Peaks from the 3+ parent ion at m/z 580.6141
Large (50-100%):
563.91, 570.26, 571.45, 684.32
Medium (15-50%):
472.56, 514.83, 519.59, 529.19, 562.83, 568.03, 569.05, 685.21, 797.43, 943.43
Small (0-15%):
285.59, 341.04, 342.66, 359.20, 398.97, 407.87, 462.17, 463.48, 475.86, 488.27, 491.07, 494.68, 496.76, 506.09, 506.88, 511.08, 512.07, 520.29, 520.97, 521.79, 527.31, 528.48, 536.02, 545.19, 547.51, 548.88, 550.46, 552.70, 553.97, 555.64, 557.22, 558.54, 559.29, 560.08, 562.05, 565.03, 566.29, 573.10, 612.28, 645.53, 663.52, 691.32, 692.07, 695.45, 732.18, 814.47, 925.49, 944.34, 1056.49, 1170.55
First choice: LM(+15.99)HLTSDELNPNPDK
Est. probability: 98%
Mods: oxidation on M2
Molecular formula: C73H118N20O27S
Monoisotopic mass: 1738.8196 Da
Mass error: +0.5 ppm
Share of listed intensity explained: 44%
Cleavages seen: 6 of 14
Species: Mus musculus
Measured neutral mass: 1738.820 Da
Order not fixed by the main ion series: L1-T5, S6-D7, P11-N12, P13-K15
What each peak is: 359.20 [y3 +PDK]; 570.26 [y5 +PN]; 285.59 [y5^2]; 684.32 [y6 +N]; 342.66 [y6^2]; 797.43 [y7 +L]; 612.28 [b5]; 407.87 [b7^2 +SD]; 943.43 [b8 +E]; 472.56 [b8^2]; 1056.49 [b9 +L]; 529.19 [b9^2]; 1170.55 [b10 +N]; 691.32 [b12^2 +PN]; 685.21 [y6 13C]; 944.34 [b8 13C]

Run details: Sample origin: Mus musculus. Recorded for this sample: material: brain cortex; time: embryonic day 18. For digestion, trypsin was used. Note that the data were acquired on Orbitrap Exploris 480 with CID fragmentation. Fragment masses are of low resolution, good to about 0.5 m/z.